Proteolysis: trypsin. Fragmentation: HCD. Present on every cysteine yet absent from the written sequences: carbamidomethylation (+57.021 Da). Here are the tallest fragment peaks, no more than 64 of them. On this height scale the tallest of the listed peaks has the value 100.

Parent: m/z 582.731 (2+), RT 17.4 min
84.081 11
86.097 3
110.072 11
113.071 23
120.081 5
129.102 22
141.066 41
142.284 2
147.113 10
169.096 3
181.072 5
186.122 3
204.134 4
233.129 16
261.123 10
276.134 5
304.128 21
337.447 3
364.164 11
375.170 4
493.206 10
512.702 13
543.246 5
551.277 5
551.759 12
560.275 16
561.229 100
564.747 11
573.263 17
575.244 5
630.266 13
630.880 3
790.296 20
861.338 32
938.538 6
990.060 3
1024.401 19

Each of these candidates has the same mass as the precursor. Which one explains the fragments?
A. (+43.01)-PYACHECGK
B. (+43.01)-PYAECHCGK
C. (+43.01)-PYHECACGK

Result: A, (+43.01)-PYACHECGK.

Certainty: 0.99
Matched peaks: y1+ 147.11; y2+ 204.13; y3+ 364.16; y4+ 493.21; y5+ 630.27; y6+ 790.30; y7+ 861.34; y8+ 1024.40; y8++ 512.70; b1+ 141.07; b2+ 304.13; b3+ 375.17; y1-H2O+ 129.10; y2-H2O+ 186.12; a1+ 113.07; a2+ 276.13; imm. K-NH3 84.08; imm. H 110.07